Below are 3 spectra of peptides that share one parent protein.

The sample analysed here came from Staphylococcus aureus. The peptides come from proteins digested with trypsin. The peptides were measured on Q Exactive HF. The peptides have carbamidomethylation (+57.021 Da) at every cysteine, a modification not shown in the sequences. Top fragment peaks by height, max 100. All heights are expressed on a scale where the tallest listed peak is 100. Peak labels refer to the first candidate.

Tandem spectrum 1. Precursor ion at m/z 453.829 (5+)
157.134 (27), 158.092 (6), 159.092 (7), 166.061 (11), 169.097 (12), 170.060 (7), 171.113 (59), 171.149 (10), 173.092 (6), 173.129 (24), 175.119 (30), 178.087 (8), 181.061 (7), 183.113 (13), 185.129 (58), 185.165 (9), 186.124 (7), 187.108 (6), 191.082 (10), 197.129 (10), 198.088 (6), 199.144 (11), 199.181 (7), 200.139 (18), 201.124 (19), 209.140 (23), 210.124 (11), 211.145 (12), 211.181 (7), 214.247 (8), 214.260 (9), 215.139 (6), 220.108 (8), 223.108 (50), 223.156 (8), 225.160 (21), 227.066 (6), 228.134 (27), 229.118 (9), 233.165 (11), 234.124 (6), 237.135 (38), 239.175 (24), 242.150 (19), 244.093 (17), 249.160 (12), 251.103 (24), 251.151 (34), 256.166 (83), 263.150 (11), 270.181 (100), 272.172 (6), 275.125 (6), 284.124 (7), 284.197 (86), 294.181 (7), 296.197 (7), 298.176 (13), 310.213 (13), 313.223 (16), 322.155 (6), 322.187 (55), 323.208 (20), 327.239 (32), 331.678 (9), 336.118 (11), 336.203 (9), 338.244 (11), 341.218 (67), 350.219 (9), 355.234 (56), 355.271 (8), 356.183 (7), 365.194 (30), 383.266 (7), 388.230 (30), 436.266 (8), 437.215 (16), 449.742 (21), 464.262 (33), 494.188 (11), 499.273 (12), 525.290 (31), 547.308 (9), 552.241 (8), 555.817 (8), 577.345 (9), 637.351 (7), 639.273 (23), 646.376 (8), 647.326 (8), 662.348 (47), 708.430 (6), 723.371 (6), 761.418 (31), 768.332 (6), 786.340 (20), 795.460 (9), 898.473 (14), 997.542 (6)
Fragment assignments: 175.119 -> y1 +R, 388.230 -> y4 +GVG, 525.290 -> y5 +H, 263.150 -> y5²⁺, 662.348 -> y6 +H, 331.678 -> y6²⁺, 761.418 -> y7 +V, 898.473 -> y8 +H, 449.742 -> y8²⁺, 997.542 -> y9 +V, 499.273 -> y9²⁺, 555.817 -> y10²⁺ +I, 637.351 -> y11²⁺ +Y, 723.371 -> y13²⁺ +GD, 251.103 -> b2 +SY, 494.188 -> b4 +QD, 158.092 -> y1-NH3, 547.308 -> y10-NH3²⁺, 223.108 -> a2
Assignment: SYQDLNVGDYIVHVHHGVGR
Match confidence: 99%

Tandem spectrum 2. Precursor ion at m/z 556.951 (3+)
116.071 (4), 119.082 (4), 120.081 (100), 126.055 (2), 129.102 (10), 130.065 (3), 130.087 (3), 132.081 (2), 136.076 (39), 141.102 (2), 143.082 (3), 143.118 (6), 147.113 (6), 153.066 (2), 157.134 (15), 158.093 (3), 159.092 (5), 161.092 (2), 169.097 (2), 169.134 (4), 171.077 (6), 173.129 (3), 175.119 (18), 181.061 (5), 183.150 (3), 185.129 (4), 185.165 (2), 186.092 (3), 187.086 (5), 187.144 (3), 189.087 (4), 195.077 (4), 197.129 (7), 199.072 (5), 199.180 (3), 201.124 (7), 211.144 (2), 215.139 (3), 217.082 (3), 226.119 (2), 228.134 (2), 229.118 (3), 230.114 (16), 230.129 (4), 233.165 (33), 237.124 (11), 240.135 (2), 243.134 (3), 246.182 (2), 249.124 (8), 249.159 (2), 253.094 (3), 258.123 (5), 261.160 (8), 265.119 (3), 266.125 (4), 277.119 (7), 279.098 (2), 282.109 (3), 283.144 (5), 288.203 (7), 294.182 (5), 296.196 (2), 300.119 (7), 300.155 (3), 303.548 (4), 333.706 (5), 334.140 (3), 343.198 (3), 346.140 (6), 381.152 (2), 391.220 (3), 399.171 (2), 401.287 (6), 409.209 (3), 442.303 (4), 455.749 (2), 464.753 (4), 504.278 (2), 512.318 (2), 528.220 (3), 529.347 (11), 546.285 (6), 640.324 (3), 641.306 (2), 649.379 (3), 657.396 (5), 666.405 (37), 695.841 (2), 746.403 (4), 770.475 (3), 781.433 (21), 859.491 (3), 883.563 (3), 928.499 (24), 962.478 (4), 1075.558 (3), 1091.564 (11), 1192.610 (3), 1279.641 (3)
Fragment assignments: 175.119 -> y1 +R, 288.203 -> y2 +L, 401.287 -> y3 +I, 529.347 -> y4 +Q, 666.405 -> y5 +H, 333.706 -> y5²⁺, 781.433 -> y6 +D, 391.220 -> y6²⁺, 928.499 -> y7 +F, 464.753 -> y7²⁺, 1091.564 -> y8 +Y, 546.285 -> y8²⁺, 1192.610 -> y9 +T, 1279.641 -> y10 +S, 640.324 -> y10²⁺, 261.160 -> b2 +LF, 158.093 -> y1-NH3, 512.318 -> y4-NH3, 649.379 -> y5-NH3, 455.749 -> y7-H2O²⁺, 695.841 -> y11-H2O²⁺, 233.165 -> a2, 161.092 -> internal ST-CO, 171.077 -> internal ST-H2O, 189.087 -> internal ST, 199.072 -> internal ES-H2O, 217.082 -> internal ES, 237.124 -> internal TY-CO, 249.124 -> internal FE-CO, 253.094 -> internal DH, 265.119 -> internal TY, 266.125 -> internal HQ, 277.119 -> internal FE, 381.152 -> internal DHQ, 528.220 -> internal FDHQ, 120.081 -> imm(F), 136.076 -> imm(Y)
Assignment: LFESTYFDHQILR
Match confidence: 99%

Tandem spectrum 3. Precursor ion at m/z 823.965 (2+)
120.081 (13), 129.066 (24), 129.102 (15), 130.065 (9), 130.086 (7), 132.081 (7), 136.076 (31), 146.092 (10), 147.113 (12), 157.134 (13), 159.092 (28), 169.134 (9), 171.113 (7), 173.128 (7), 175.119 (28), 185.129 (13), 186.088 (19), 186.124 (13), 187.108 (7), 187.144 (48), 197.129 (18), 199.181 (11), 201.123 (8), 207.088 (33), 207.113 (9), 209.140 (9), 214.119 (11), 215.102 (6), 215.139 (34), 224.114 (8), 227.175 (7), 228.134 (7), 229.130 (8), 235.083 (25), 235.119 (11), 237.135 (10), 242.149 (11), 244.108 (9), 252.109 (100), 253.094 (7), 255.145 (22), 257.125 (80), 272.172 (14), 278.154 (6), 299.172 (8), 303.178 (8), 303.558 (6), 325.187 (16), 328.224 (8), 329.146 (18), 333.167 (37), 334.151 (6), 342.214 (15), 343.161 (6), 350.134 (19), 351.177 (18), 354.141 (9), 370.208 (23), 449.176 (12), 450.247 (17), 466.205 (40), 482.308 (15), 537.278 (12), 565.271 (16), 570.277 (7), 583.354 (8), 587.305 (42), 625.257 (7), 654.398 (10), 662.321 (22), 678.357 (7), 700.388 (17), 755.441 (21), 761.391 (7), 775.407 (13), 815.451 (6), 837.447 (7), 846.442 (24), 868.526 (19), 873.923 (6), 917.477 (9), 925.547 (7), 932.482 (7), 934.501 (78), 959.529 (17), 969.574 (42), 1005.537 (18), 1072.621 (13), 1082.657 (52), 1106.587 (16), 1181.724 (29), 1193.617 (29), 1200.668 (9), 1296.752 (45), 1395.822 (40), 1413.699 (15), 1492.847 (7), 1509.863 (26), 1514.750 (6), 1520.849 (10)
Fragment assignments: 175.119 -> y1 +R, 272.172 -> y2 +P, 482.308 -> y4 +PI, 583.354 -> y5 +T, 654.398 -> y6 +A, 755.441 -> y7 +T, 868.526 -> y8 +L, 969.574 -> y9 +T, 1082.657 -> y10 +L, 1181.724 -> y11 +V, 1296.752 -> y12 +D, 1395.822 -> y13 +V, 1509.863 -> y14 +N, 252.109 -> b2 +HN, 351.177 -> b3 +V, 466.205 -> b4 +D, 565.271 -> b5 +V, 678.357 -> b6 +L, 255.145 -> y2-NH3, 1492.847 -> y14-NH3, 235.083 -> b2-NH3, 333.167 -> b3-H2O, 334.151 -> b3-NH3, 449.176 -> b4-NH3, 761.391 -> b7-H2O, 224.114 -> a2, 537.278 -> a5, 815.451 -> parent-NH3²⁺, 328.224 -> internal LTL, 329.146 -> internal NVD
Assignment: HNVDVLTLTATPIPR
Match confidence: 99%

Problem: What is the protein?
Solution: Transcription-repair-coupling factor (mfd, Q99WA0).

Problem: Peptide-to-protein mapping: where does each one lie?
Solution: LFESTYFDHQILR (268-280), SYQDLNVGDYIVHVHHGVGR (491-510), HNVDVLTLTATPIPR (765-779).

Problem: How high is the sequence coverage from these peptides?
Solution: 4% of the protein: 48 of 1168 residues.